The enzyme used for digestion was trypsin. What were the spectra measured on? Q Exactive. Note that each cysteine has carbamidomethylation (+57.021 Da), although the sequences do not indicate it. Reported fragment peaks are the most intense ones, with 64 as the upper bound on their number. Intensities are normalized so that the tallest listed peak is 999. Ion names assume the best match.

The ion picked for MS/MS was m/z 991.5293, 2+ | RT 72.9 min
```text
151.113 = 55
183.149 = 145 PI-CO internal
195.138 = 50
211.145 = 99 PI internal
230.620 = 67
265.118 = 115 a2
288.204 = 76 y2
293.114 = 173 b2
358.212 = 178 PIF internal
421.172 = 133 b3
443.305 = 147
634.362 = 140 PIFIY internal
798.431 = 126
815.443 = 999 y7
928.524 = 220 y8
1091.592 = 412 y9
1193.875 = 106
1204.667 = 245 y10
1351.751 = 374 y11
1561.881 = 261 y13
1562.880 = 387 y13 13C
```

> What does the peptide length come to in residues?
16 residues in total.

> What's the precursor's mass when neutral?
Evaluating 2 × (m/z − 1.00728) gives 1981.044 Da.

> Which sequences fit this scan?
* YEQPIFIYIPPFGELR (high)

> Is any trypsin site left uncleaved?
There are none.

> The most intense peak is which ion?
The m/z 815.443 peak is y7, meaning the last 7 residues (PPFGELR), charge 1+.

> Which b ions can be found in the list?
b2 and b3.